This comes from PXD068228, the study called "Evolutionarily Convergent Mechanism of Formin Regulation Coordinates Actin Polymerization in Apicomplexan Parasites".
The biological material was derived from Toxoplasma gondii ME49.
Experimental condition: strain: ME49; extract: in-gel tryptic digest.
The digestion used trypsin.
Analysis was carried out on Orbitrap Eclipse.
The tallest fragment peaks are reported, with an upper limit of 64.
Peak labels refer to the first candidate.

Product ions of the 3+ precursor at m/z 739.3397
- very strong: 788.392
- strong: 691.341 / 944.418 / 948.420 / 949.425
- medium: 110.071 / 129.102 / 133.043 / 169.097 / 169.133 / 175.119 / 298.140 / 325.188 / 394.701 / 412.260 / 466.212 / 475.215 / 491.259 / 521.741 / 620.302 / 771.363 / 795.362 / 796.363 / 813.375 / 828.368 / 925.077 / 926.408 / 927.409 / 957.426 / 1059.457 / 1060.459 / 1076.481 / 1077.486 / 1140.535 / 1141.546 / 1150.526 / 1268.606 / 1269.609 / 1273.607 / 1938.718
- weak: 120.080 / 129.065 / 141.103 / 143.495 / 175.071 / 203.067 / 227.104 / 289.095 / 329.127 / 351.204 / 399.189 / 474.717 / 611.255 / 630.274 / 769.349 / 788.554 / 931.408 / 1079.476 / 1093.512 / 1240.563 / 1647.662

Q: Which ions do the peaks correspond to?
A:
- y1 +R, 175.12
- y4 +TNT, 491.26
- y5 +E, 620.30
- y6 +A, 691.34
- y7 +P, 788.39
- y7 2+, 394.70
- y8 +C[Carbamidomethyl], 948.42
- y8 2+, 474.72
- y9 +Q, 1076.48
- b2 +DS, 203.07
- b8, 813.38
- b9 +M, 944.42
- b11 +PV, 1140.54
- b12 +Q, 1268.61
- y7-NH3, 771.36
- y8-NH3, 931.41
- y9-NH3, 1059.46
- b3-H2O, 298.14
- b4-H2O, 399.19
- b8-H2O, 795.36
- b9-H2O, 926.41
- a2, 175.07
- internal-PA-CO, 141.10
- internal-PA, 169.10
- internal-QC[Carbamidomethyl], 289.10
- internal-PVQ, 325.19
- internal-C[Carbamidomethyl]PA, 329.13
- imm H, 110.07
- imm C(cam), 133.04
- b9-H2O 13C, 927.41
- y8 13C, 949.43
- y9-NH3 13C, 1060.46
- b11 13C, 1141.55

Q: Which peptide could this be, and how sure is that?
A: DSLTASHTMPVQC[Carbamidomethyl]PAETNTR (confidence 0.99)

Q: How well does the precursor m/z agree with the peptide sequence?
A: The mass error is -1.1 ppm, as the calculated m/z is 739.3405.

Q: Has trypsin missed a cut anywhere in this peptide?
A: Missed cleavages: none.

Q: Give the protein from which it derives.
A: Cysteine repeat modular protein A (TGRH88_069420, A0A7J6K144), residues 1895 to 1914.

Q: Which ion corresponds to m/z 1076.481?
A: Assignment for m/z 1076.481: y9, i.e. the last 9 residues (QCPAETNTR), charge 1+.